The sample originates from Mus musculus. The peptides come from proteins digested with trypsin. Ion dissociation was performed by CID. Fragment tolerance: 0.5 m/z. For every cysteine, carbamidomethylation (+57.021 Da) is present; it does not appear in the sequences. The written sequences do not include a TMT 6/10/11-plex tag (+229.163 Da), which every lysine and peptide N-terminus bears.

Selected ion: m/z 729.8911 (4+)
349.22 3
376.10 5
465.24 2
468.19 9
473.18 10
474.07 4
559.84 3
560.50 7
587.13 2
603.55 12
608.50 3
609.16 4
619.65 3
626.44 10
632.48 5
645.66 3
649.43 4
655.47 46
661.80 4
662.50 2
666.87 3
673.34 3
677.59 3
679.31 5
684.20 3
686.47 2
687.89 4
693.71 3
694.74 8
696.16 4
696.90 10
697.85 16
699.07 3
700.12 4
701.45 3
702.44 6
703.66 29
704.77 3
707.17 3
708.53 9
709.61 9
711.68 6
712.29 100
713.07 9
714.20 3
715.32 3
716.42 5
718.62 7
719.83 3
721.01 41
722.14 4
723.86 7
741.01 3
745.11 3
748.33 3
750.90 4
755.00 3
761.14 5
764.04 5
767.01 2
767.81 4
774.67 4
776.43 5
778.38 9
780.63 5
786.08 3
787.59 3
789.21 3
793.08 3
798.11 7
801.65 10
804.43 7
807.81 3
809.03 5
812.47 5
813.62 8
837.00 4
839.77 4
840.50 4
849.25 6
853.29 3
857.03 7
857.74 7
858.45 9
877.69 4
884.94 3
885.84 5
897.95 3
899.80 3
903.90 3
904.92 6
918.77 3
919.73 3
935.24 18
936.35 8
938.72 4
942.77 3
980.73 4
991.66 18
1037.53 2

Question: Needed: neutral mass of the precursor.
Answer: With 1.00728 as the proton mass, (m/z − 1.00728) × 4 = 2915.535 Da.

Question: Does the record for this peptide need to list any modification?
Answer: No modifications to list.

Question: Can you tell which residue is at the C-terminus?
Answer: Arginine, written R.

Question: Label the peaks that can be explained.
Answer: 349.22 -> y3+ +SSR, 468.19 -> y9++, 655.47 -> y13++, 712.29 -> y14++ +L, 991.66 -> b16++

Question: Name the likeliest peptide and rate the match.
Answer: CSALIPRPQLELAESSPAASFLSSR (prob. 0.98)

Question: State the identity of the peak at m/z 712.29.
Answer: m/z 712.29 corresponds to y14++, i.e. the last 14 residues (LAESSPAASFLSSR), charge 2+.